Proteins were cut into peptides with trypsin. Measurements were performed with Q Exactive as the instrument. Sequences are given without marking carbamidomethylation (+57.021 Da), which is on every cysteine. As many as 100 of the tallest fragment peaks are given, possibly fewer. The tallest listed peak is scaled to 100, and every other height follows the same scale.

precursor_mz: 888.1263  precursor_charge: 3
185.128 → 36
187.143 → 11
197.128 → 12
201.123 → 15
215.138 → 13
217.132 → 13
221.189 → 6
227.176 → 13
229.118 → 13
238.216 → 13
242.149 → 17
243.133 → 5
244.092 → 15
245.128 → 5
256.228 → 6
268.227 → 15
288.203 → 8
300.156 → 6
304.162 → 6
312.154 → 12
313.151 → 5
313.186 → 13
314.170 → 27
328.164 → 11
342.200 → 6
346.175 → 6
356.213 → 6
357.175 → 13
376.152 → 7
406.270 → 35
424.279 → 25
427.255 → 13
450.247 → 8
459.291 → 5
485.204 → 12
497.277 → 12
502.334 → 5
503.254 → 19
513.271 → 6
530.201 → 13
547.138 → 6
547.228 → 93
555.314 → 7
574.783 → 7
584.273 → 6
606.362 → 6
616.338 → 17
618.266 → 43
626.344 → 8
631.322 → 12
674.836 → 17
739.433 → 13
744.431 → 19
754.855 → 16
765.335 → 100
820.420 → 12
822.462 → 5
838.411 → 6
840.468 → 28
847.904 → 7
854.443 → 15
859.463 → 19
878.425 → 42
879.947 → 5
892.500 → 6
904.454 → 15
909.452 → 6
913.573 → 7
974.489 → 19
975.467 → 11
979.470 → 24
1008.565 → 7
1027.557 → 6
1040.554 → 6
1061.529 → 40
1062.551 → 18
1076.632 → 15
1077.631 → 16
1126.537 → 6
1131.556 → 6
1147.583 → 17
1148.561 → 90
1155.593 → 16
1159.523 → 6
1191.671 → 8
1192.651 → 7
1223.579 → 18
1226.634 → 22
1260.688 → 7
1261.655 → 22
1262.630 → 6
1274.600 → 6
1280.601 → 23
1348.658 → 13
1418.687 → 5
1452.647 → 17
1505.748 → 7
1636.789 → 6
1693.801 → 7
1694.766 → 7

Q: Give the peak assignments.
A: 547.228 -> y4, 618.266 -> y5 +A, 765.335 -> y6 +F, 878.425 -> y7 +I, 979.470 -> y8 +T, 1126.537 -> y9 +F, 1223.579 -> y10 +P, 1280.601 -> y11 +G, 1452.647 -> y13 +GD, 1636.789 -> y15 +LA, 185.128 -> b2 +AL, 314.170 -> b3 +E, 427.255 -> b4 +I, 626.344 -> b6 +AQ, 739.433 -> b7 +L, 840.468 -> b8 +T, 530.201 -> y4-NH3, 822.462 -> b8-H2O, 1008.565 -> b10-H2O, 242.149 -> internal LAG, 244.092 -> internal AGD, 313.186 -> internal IAQ, 328.164 -> internal PFT-H2O, 346.175 -> internal PFT, 357.175 -> internal LAGD

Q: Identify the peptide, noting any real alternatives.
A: ALEIAQLTSVLAGDGPFTIFAPCDR
Certainty: 99%

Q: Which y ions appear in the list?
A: y4, y5, y6, y7, y8, y9, y10, y11, y13 and y15.